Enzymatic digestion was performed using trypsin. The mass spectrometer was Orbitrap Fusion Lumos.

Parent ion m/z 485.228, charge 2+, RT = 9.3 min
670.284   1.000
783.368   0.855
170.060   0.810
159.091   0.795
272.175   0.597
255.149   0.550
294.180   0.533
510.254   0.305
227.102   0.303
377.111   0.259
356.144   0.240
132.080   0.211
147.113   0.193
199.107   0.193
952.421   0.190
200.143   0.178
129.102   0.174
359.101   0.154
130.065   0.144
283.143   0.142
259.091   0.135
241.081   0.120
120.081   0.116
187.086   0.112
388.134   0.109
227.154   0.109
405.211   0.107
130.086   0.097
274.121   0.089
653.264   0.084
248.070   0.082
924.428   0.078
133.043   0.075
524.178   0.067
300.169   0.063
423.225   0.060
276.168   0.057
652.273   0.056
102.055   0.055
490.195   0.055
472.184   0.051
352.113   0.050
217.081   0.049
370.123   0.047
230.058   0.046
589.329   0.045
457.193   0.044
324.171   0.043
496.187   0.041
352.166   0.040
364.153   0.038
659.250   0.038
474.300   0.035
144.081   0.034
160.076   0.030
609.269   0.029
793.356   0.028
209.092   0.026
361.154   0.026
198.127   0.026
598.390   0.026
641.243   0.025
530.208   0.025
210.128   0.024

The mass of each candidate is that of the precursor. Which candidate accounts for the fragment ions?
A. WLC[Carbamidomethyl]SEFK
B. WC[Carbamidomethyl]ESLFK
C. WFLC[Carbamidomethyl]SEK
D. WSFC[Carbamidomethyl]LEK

The answer is A.

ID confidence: 99%
Fragment annotation:
- imm. E, 102.055
- imm. F, 120.081
- y1-H2O, 129.102
- y1-NH3, 130.086
- imm. C(cam), 133.043
- y1, 147.113
- imm. W, 159.091
- internal-SE, 217.081
- internal-C[Carbamidomethyl]S-H2O, 230.058
- internal-C[Carbamidomethyl]S, 248.070
- a2, 272.175
- internal-LC[Carbamidomethyl], 274.121
- y2-H2O, 276.168
- y2, 294.180
- b2, 300.169
- internal-C[Carbamidomethyl]SE-H2O, 359.101
- internal-LC[Carbamidomethyl]S, 361.154
- internal-C[Carbamidomethyl]SE, 377.111
- y3-H2O, 405.211
- y3, 423.225
- internal-LC[Carbamidomethyl]SE, 490.195
- y4, 510.254
- internal-C[Carbamidomethyl]SEF, 524.178
- y5-H2O, 652.273
- y5-NH3, 653.264
- y5, 670.284
- y6, 783.368